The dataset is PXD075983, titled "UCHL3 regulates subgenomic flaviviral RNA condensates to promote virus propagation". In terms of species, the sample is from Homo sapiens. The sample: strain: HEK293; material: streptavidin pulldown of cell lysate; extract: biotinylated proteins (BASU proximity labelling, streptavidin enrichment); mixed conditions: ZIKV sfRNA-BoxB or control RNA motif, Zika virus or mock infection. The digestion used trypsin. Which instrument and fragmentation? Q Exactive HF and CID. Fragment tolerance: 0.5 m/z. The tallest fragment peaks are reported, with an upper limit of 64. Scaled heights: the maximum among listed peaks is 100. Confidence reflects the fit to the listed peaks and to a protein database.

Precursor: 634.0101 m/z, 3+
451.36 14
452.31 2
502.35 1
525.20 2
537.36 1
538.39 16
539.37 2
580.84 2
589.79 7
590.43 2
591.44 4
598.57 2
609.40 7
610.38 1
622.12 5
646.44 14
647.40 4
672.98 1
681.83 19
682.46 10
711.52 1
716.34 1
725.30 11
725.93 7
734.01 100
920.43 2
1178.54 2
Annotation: y1 (451.36), y1 M+1 (452.31), b7^2+ (525.20), y2 (538.39), y2 M+1 (539.37), b8^2+ (589.79), y3-18 (591.44), y3 (609.40), y3 M+1 (610.38), b9^2+ (646.44), b3 (647.40), b10^2+ (681.83), b11^2+ (725.30), b6 (920.43), b8 (1178.54)
Hits:
#1 (tmtpro)-NVESGEEELASK(tmtpro) 99%
Error: +0.1 ppm
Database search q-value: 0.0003
From protein: Serine/threonine-protein phosphatase PGAM5, mitochondrial (PGAM5, Q96HS1)
Position in protein: 77-88
Taxon: Homo sapiens